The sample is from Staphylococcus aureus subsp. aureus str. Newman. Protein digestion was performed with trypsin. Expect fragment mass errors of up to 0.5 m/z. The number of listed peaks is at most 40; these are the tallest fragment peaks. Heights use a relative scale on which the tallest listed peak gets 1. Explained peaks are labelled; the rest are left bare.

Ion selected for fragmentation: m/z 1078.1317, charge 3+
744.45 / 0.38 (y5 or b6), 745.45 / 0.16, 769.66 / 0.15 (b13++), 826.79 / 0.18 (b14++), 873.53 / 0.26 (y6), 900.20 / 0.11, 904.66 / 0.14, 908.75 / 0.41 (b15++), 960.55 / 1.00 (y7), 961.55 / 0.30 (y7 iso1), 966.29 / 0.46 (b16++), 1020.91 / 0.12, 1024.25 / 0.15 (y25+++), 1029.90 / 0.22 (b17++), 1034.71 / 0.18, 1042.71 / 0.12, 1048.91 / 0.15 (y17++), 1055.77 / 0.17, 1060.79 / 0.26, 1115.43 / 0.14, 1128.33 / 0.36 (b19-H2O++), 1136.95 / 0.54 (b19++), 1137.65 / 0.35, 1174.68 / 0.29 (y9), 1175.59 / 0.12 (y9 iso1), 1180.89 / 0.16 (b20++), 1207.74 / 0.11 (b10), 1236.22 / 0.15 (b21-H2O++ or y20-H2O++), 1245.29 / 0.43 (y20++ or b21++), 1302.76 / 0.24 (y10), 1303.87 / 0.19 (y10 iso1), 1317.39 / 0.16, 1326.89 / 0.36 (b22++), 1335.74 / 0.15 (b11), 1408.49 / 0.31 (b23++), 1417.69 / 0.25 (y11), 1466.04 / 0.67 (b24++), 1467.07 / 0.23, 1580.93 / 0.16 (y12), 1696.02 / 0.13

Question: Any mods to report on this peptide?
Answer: No, none.

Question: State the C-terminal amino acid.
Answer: Arginine, symbol R.

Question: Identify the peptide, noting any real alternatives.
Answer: YHADKETQYAQMADYDQTISEYYDQR
Assignment confidence: 0.99